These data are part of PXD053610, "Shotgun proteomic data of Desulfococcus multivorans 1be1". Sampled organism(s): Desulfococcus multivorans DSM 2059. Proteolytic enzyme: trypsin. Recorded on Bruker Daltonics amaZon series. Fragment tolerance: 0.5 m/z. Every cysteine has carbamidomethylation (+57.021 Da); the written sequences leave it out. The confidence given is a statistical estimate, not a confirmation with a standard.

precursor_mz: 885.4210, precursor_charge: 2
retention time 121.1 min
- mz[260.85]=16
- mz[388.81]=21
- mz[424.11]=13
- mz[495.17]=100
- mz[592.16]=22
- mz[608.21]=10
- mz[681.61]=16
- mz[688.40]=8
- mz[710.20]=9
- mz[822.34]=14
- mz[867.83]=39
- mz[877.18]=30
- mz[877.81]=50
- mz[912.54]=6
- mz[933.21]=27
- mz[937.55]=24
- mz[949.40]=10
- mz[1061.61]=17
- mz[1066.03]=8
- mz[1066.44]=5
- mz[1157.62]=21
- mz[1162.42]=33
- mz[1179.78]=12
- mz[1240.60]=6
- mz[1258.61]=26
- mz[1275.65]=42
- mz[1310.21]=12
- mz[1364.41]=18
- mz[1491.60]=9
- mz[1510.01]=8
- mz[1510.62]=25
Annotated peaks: 260.85 [y2] | 424.11 [y3] | 495.17 [y4] | 592.16 [b5] | 608.21 [y5] | 688.40 [b6-NH3] | 822.34 [y7] | 877.18 [p-NH3²⁺] | 1061.61 [b9] | 1162.42 [b10] | 1258.61 [b11-NH3] | 1275.65 [b11] | 1491.60 [b13-H2O]
First choice: ACNDMIENLTLAYNK
Match confidence: 99%
Also possible: none
Mods: only the fixed ones
Calculated monoisotopic mass: 1768.8124 Da
Cleavages seen: 7 of 14
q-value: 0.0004
From protein: ATP synthase gamma chain (atpG, S7TQY4)
Position in protein: 261-275
Neutral mass: 1768.827 Da